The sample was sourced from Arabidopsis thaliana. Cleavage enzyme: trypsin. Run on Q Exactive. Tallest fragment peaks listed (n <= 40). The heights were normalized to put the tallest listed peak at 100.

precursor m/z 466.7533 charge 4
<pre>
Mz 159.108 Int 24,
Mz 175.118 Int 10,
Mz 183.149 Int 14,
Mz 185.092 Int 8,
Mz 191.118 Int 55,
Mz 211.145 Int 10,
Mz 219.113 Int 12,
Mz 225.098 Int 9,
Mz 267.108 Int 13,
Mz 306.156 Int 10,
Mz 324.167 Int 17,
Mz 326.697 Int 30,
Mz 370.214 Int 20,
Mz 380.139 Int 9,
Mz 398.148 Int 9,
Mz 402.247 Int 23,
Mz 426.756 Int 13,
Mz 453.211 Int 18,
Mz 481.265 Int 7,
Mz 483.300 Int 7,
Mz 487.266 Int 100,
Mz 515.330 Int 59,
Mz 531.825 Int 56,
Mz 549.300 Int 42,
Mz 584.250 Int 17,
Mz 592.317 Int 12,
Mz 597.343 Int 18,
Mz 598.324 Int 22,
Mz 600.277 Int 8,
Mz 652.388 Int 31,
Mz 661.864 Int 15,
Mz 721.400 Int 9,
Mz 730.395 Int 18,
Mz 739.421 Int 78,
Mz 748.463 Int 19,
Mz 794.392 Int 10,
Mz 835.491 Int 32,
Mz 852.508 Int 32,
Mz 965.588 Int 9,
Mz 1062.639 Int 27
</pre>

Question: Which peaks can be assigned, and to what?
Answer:
175.118: y1
183.149: int(PL-CO)
191.118: a2
211.145: int(PL)
219.113: b2
225.098: int(SH)
267.108: int(HE)
306.156: int(SVH-H2O)
324.167: int(SVH)
326.697: y5(2+)
370.214: y6(2+)
380.139: int(HEM-H2O)
398.148: int(HEM)
402.247: y3
426.756: y7(2+)
453.211: int(SVHE)
483.300: y8(2+)
487.266: y12(3+)
515.330: y4
531.825: y9(2+)
549.300: y14(3+)
597.343: y10(2+)
598.324: y15(3+)
652.388: y5
661.864: y11(2+)
730.395: y12(2+)
739.421: y6
852.508: y7
965.588: y8
1062.639: y9

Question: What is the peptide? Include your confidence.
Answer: AFSVHEMPLLSHLNIR
P(correct): 99%

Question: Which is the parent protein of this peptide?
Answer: Uncharacterized protein T5M16.14 (T5M16.14, Q9CAQ1), residues 295 to 310; it is shared, with other genes numbering 4.

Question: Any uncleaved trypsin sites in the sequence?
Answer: No missed sites.

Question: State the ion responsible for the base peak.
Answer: m/z 487.266: y12(3+), the last 12 residues (HEMPLLSHLNIR), charge 3+.